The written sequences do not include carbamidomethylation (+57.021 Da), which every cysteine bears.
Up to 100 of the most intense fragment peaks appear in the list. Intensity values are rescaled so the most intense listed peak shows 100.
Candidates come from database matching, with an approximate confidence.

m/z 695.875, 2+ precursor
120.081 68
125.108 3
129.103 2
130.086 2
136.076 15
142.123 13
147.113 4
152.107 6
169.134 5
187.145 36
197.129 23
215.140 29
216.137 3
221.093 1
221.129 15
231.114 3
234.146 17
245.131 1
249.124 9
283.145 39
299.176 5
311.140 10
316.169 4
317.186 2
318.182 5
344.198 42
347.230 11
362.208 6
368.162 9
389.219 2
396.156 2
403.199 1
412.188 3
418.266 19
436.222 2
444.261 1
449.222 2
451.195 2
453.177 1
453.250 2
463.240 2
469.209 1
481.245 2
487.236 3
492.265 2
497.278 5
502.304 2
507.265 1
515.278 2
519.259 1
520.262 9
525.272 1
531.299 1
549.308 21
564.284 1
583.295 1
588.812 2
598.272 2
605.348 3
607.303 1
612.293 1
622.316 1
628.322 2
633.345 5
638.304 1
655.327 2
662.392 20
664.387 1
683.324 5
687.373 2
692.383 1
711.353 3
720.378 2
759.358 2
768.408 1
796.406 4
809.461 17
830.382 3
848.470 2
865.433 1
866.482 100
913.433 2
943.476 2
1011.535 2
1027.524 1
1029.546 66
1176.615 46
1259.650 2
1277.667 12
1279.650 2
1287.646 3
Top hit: LTFYGFLMALSK
Chance of being right: 99%
Modifications: none
Elemental formula: C68H103N13O16S
Share of listed intensity explained: 86%
Backbone bonds with an ion: 11 of 11
Protein match: Centriolar satellite-associated tubulin polyglutamylase complex regulator 1 (CSTPP1, Q9H6J7)
Position in protein: 233-244
Species: Homo sapiens
Identified fragments:
- 866.482: y8
- 120.081: F immonium
- 1029.546: y9
- 1176.615: y10
- 344.198: b3-H2O
- 283.145: FY-CO internal
- 187.145: a2
- 215.140: b2
- 197.129: b2-H2O
- 549.308: y5
- 662.392: y6
- 418.266: y4
- 234.146: y2
- 809.461: y7
- 221.129: TF-CO internal
- 136.076: Y immonium
- 1277.667: y11
- 347.230: y3
- 311.140: FY internal
- 249.124: TF internal
- 368.162: FYG internal
- 362.208: b3
- 318.182: GFL internal
- 497.278: a4
- 316.169: LMA internal
- 147.113: y1
- 711.353: b6-H2O
- 216.137: y2-H2O
- 412.188: TFY internal
- 231.114: TF-H2O internal
- 129.103: y1-H2O
- 481.245: YGFL internal
- 449.222: GFLM internal
- 463.240: FLMA internal
- 848.470: y8-H2O
- 1011.535: y9-H2O
- 1259.650: y11-H2O
- 588.812: y10^2
- 515.278: y9^2
- 130.086: y1-NH3
- 531.299: y5-H2O
- 403.199: MALS internal
- 525.272: b4
- 245.131: LM internal
- 221.093: YG internal
- 507.265: b4-H2O
- 469.209: TFYG internal
- 564.284: b5-H2O

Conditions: The sample was taken from Homo sapiens. Digested with trypsin. How were the ions fragmented? By HCD.